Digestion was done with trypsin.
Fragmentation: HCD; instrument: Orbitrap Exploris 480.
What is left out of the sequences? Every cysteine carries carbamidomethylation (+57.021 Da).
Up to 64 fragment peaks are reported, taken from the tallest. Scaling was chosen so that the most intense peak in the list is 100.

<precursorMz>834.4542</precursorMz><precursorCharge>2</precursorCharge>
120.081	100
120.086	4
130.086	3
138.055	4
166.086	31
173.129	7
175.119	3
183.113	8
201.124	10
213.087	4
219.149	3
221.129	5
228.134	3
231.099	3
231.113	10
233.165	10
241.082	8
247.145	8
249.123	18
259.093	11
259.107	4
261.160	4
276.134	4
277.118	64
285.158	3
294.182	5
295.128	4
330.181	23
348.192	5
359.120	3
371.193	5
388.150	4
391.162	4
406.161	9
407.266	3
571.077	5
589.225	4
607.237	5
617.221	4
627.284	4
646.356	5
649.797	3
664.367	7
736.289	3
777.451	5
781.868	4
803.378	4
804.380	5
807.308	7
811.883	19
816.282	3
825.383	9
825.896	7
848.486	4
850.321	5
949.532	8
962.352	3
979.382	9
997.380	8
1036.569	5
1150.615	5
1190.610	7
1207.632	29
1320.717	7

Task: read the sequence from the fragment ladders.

The precursor's neutral mass is 1666.894 Da, given m/z 834.4542 and charge 2+.

From the C-terminus, the y series, with water plus one proton (19.018) as its origin:
y2 294.182: +275.164 = a gap that fits F + K (order open)
y3 407.266: +113.084 = L/I
y5 664.367: +257.101 = a gap that fits A + W, or C(+57.02) + P, or E + Q (order open)
y6 777.451: +113.084 = L/I
y7 848.486: +71.035 = A
y8 949.532: +101.046 = T
y9 1036.569: +87.037 = S
y10 1150.615: +114.046 = N
y11 1207.632: +57.017 = G
y12 1320.717: +113.085 = L/I
Intact peptide (MH+) less the final y ion: 347.18 = a gap, left open

b ions read from the N-terminal end; the starting point is a proton (1.007):
b2 201.124: +200.117 = a gap that fits L/I + S, or T + V (order open)
b3 348.192: +147.068 = F

From these steps alone: <200.117>FLGNSTAL<257.101>L<275.164>. Leu and Ile weigh the same, so both are written L.

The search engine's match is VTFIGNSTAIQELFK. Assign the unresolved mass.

- VT: calculated 200.116, observed 200.117
- QE: calculated 257.101, observed 257.101
- FK: calculated 275.163, observed 275.164
Total: 1666.893 Da calculated, 1666.894 Da from the precursor.

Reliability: 99%
Peaks accounted for: 120.081 is F immonium, 130.086 is y_1-NH3, 173.129 is a_2, 183.113 is b_2-H2O, 201.124 is b_2, 221.129 is internal TF-CO, 231.113 is internal TF-H2O, 233.165 is internal FI-CO, 249.123 is internal TF, 261.160 is internal FI, 285.158 is internal IGN, 294.182 is y_2, 330.181 is b_3-H2O, 348.192 is b_3, 371.193 is internal IQE, 407.266 is y_3, 646.356 is y_5-H2O, 664.367 is y_5, 777.451 is y_6, 848.486 is y_7, 949.532 is y_8, 1036.569 is y_9, 1150.615 is y_10, 1190.610 is y_11-NH3, 1207.632 is y_11, 1320.717 is y_12